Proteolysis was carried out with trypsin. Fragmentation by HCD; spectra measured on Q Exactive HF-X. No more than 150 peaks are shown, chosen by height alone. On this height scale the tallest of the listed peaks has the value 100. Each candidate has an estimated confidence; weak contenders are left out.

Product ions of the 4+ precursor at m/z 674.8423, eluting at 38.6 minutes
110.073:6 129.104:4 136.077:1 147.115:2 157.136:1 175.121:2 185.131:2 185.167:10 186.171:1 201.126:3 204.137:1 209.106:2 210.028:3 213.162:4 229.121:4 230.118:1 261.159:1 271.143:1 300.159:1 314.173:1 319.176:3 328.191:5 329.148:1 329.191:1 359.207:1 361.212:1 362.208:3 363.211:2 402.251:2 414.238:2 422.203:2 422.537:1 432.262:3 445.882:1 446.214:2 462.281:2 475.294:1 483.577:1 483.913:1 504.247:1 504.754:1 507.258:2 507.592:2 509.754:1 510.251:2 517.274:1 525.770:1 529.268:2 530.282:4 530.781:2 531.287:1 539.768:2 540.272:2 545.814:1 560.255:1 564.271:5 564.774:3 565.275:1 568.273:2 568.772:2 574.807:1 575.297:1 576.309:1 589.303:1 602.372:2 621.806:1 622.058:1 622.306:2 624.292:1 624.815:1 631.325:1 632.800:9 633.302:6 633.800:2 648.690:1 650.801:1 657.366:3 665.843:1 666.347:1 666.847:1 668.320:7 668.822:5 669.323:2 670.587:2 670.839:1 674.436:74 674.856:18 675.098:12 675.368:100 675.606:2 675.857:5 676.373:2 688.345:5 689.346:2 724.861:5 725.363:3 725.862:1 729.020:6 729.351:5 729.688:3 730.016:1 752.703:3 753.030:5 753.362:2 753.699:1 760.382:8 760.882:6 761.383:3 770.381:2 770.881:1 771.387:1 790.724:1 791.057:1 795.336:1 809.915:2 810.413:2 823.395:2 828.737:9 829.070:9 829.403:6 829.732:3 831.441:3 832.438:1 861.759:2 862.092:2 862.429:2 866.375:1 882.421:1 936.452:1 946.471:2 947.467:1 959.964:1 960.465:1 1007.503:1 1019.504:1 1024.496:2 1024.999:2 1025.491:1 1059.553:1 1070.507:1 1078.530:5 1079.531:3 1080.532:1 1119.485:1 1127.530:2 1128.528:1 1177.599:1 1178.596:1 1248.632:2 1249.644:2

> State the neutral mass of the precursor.
2695.340 Da, the result of (m/z minus 1.00728) times 4.

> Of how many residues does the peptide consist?
The peptide is 26 residues long.

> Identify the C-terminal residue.
Arginine (R).

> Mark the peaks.
- 110.073: imm H
- 157.136: int(IA-CO)
- 175.121: y1
- 185.131: int(IA)
- 185.167: a2
- 186.171: a2 iso1
- 201.126: int(DI-CO)
- 209.106: int(AH)
- 213.162: b2
- 229.121: int(DI)
- 300.159: int(DIA)
- 328.191: b3
- 329.191: b3 iso1
- 402.251: y3
- 422.203: y12^3
- 422.537: y12^3 iso1
- 445.882: y13^3
- 446.214: y13^3 iso1
- 483.577: y14^3
- 483.913: y14^3 iso1
- 504.247: b9^2
- 507.258: y15^3
- 507.592: y15^3 iso1
- 517.274: y4
- 539.768: b10^2
- 540.272: b10^2 iso1
- 564.271: y11^2
- 564.774: y11^2 iso1
- 565.275: y11^2 iso2
- 589.303: b11^2
- 621.806: y24^4
- 622.058: y24^4 iso1
- 622.306: y24^4 iso2
- 624.292: y12-NH3^2
- 631.325: y5
- 632.800: y12^2
- 633.302: y12^2 iso1
- 633.800: y12^2 iso2
- 668.320: y13^2
- 668.822: y13^2 iso1
- 669.323: y13^2 iso2
- 670.587: p-NH3^4
- 670.839: p-NH3^4 iso1
- 688.345: y6
- 689.346: y6 iso1
- 724.861: y14^2
- 725.363: y14^2 iso1
- 725.862: y14^2 iso2
- 729.020: y21^3
- 729.351: y21^3 iso1
- 729.688: y21^3 iso2
- 730.016: y21^3 iso3
- 752.703: y22^3
- 753.030: y22^3 iso1
- 753.362: y22^3 iso2
- 753.699: y22^3 iso3
- 760.382: y15^2
- 760.882: y15^2 iso1
- 761.383: y15^2 iso2
- 809.915: y16^2
- 810.413: y16^2 iso1
- 828.737: y24^3
- 829.070: y24^3 iso1
- 829.403: y24^3 iso2
- 829.732: y24^3 iso3
- 861.759: y25^3
- 862.092: y25^3 iso1
- 862.429: y25^3 iso2
- 882.421: y8
- 959.964: y19^2
- 960.465: y19^2 iso1
- 1024.496: y20^2
- 1024.999: y20^2 iso1
- 1070.507: y10
- 1078.530: b10
- 1079.531: b10 iso1
- 1080.532: b10 iso2
- 1127.530: y11
- 1128.528: y11 iso1
- 1177.599: b11
- 1178.596: b11 iso1
- 1248.632: b12
- 1249.644: b12 iso1

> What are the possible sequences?
LVDIAHENDAVAIAHGSTGHGNDQVR (prob. 0.99)